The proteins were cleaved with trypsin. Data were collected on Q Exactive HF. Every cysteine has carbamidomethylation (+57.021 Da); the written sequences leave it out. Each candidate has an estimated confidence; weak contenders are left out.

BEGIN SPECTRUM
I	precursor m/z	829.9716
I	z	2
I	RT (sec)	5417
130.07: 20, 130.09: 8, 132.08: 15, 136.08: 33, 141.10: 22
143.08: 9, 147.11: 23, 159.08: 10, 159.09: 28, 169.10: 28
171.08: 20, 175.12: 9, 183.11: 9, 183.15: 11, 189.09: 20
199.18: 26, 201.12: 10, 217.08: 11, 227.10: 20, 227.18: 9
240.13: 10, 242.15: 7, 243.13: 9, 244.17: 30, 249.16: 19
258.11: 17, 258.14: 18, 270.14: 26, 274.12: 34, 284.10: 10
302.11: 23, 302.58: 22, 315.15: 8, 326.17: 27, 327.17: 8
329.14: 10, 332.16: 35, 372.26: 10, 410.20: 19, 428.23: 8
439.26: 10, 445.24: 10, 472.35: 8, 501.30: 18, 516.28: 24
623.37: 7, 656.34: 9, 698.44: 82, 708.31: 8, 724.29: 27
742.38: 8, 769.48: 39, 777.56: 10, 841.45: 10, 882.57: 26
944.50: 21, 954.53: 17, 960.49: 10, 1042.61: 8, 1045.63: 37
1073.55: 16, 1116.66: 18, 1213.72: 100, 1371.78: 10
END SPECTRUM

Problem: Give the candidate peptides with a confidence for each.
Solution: STVGTPAYIAPEVLLK [very high, 99%]

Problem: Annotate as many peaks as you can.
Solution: 130.09 -> y1-NH3, 136.08 -> imm. Y, 147.11 -> y1, 171.08 -> b2-H2O, 189.09 -> b2, 240.13 -> internal TVG-H2O, 258.14 -> internal TVG, 270.14 -> b3-H2O, 326.17 -> internal PEV, 327.17 -> b4-H2O, 332.16 -> internal PAY, 439.26 -> internal PEVL, 445.24 -> internal PAYI, 472.35 -> y4, 516.28 -> internal PAYIA, 698.44 -> y6, 769.48 -> y7, 882.57 -> y8, 1045.63 -> y9, 1116.66 -> y10, 1213.72 -> y11, 1371.78 -> y13

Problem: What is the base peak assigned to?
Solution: m/z 1213.72 is identified as y11, representing the last 11 residues (PAYIAPEVLLK), charge 1+.

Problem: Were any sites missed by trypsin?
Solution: No.

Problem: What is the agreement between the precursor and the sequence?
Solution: The mass error is -0.3 ppm, as the calculated m/z is 829.9718.